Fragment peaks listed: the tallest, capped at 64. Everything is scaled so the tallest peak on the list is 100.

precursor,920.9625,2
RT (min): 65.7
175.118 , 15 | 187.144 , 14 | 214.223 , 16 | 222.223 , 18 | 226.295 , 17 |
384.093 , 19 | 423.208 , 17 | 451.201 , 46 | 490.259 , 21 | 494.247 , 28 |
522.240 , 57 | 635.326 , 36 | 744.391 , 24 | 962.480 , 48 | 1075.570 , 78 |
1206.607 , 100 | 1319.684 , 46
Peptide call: C[+39.9949]PLPALMIEELTSIDR [moderate]
What each peak is:
y1 175.118
y4 490.259
y8 962.480
y9 1075.570
y10 1206.607
y11 1319.684
y13 2+ 744.391
b4 451.201
b5 522.240
b6 635.326
a4 423.208
a5 494.247

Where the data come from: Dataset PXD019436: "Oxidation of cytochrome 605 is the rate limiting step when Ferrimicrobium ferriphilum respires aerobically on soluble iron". organism=Ferrimicrobium acidiphilum DSM 19497. enzyme=trypsin. Instrument: Orbitrap Fusion (fragmentation by HCD).